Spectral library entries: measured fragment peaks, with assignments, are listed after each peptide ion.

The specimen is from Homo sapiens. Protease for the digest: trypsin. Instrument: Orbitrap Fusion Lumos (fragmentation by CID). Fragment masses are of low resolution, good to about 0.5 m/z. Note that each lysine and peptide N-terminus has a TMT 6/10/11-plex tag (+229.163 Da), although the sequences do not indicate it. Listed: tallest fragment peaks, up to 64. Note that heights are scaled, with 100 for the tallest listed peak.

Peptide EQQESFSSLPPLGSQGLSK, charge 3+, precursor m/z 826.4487
376.3,11.5 (y1)
462.9,7.3
477.2,7.5
480.8,5.7
489.7,8.4 (b6²⁺)
524.3,5.1
533.2,5.3
547.1,6.1
558.6,11.4 (y9²⁺)
559.2,5.6 (y3-NH3)
567.7,7.8
598.0,17.2
606.9,100.0 (y10²⁺)
615.2,7.3
624.2,22.4 (b9-H2O²⁺)
633.2,14.3 (y4 or b9²⁺)
682.1,6.3
682.8,11.4
691.3,5.9
709.3,6.2
711.3,27.1
716.3,5.4
734.8,5.3
744.2,9.3 (b4)
746.7,5.4
750.1,8.8 (y13²⁺)
760.4,5.8
761.1,5.0 (y5)
761.9,8.1
768.5,5.5
775.9,17.9
777.3,6.6
779.2,6.6
780.8,6.1
794.3,12.0
795.3,5.9
800.8,5.2
803.1,6.0
804.1,13.0
805.2,7.7
808.2,19.4
809.1,10.5
810.2,29.2
811.7,10.7
813.2,12.4 (b5-H2O)
814.4,36.6
815.4,7.9
817.3,15.1
848.1,5.3
1000.7,6.5
1008.0,14.4 (b17²⁺)
1043.1,5.3
1044.0,6.7
1051.2,10.3 (b18²⁺ or y18-H2O²⁺)
1052.2,7.9
1115.6,6.2 (y9)
1116.3,5.2
1134.2,5.4
1212.5,32.8 (y10)
1213.5,18.4 (y10 iso1)
1247.4,6.2
1265.3,32.0 (b9)
1266.4,17.4 (b9 iso1)
1364.4,12.3
Probability correct: 0.99

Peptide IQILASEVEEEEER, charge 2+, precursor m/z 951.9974
471.1,66.8 (b2)
556.3,21.1 (a3)
562.1,21.0 (y4)
584.3,51.7 (b3)
585.3,22.1 (b3 iso1)
691.0,38.1 (y5)
697.3,62.3 (b4)
746.0,21.4
768.3,43.8 (b5)
769.0,38.6
770.5,21.1
779.8,28.0
798.2,23.7
811.5,21.3
837.9,23.7
849.4,25.3
855.4,33.3 (b6)
863.1,21.8
870.1,21.3
872.9,26.3
889.2,36.1
889.9,84.7
895.1,27.8
902.9,22.5
907.7,27.0
908.4,45.0
913.1,36.3
919.4,91.6 (y7)
920.5,42.1 (y7 iso1)
921.2,33.5
924.3,49.4
925.6,23.1
929.7,39.9
930.5,49.0
931.3,32.4
932.0,28.8
934.4,24.8
936.0,52.0
936.8,27.9
940.0,27.1
941.6,28.1
943.0,87.6 (prec-H2O²⁺)
1028.5,26.2
1036.3,30.0
1049.0,23.2
1083.3,21.4 (b8)
1084.3,25.3
1092.1,31.9
1093.8,31.1
1135.0,43.0 (y9)
1166.5,27.2
1206.3,100.0 (y10)
1207.2,55.9 (y10 iso1)
1212.3,27.9
1213.0,28.1
1298.2,23.9
1319.4,60.7 (y11)
1341.5,38.6 (b10)
1432.5,57.1 (y12)
1543.6,23.5 (y13-NH3)
1560.7,65.4 (y13)
1561.8,22.0 (y13 iso1)
1744.6,28.6
1745.6,34.6
Probability correct: 0.99

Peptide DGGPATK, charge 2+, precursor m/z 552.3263
230.3,34.8
231.3,2.9
248.3,9.5
273.3,8.7
345.1,68.1 (b1)
346.0,5.2
374.1,4.0 (a2)
376.1,36.2 (y1)
377.1,3.8 (y1 iso1)
402.1,20.2 (b2)
431.1,4.8 (a3)
459.1,42.4 (b3)
460.0,5.2 (b3 iso1)
473.3,10.3
475.1,4.4
477.2,28.6 (y2)
478.1,3.7 (y2 iso1)
487.2,3.5
488.1,3.7
508.2,3.0
520.1,8.0
521.1,15.0
529.1,4.7
530.2,38.5 (y3-H2O)
531.1,8.6 (y3-H2O iso1)
534.2,14.1
537.0,6.4
543.3,100.0 (prec-H2O²⁺)
546.4,4.6
548.2,3.1 (y3)
599.3,8.1
601.1,4.1
609.1,3.1 (b5-H2O)
621.4,4.7
627.2,18.9 (b5)
628.2,9.6
645.2,51.3 (y4)
646.3,8.2 (y4 iso1)
650.9,3.2
660.0,3.1
684.1,5.5
700.2,6.7 (a6)
702.2,18.6 (y5)
703.2,3.3 (y5 iso1)
710.2,5.2 (b6-H2O)
728.2,21.8 (b6)
746.2,15.3
748.5,3.8
759.3,82.4 (y6)
760.4,17.0 (y6 iso1)
766.3,7.2
856.4,7.2
874.4,33.0
875.5,3.7
928.2,10.5
929.3,9.5
930.5,4.0
931.5,3.8
945.3,68.5
946.3,96.9
947.4,32.4
948.4,43.1
949.5,43.8
950.8,3.0
Probability correct: 0.98